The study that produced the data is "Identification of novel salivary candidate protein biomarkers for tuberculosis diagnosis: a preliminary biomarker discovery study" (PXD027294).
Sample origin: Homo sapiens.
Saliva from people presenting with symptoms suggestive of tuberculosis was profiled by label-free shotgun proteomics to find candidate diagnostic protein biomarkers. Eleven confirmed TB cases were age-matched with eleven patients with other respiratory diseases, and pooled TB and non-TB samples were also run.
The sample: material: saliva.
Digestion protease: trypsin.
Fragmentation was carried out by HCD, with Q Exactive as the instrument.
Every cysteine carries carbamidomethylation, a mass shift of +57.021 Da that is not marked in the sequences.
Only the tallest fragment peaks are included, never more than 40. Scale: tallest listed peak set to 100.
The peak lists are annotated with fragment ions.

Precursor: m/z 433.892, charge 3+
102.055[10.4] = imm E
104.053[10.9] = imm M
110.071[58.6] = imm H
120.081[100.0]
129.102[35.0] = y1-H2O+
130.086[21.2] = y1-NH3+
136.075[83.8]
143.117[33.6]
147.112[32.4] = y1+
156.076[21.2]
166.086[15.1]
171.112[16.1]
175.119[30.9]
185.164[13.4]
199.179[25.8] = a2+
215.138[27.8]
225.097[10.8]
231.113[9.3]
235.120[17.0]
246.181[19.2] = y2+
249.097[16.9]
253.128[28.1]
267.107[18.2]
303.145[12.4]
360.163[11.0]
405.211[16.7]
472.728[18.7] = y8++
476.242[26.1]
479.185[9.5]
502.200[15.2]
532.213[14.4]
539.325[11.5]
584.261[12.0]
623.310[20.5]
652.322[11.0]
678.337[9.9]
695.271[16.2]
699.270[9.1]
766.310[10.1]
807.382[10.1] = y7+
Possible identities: {"LLEHETMAEVK": "high, 95%"}
Formula: C56H94N14O19S
Calculated monoisotopic mass: 1298.6540 Da
Explained intensity: 27%
Bonds covered: 4 of 10
Protein match: Secreted frizzled-related protein 1 (SFRP1, Q8N474)
Location: 81-91
Organism: Homo sapiens
Observed mass: 1298.654 Da
Cleavage: one end was not made by the enzyme
Residues whose order the peaks leave open: L1-E3, E5-E9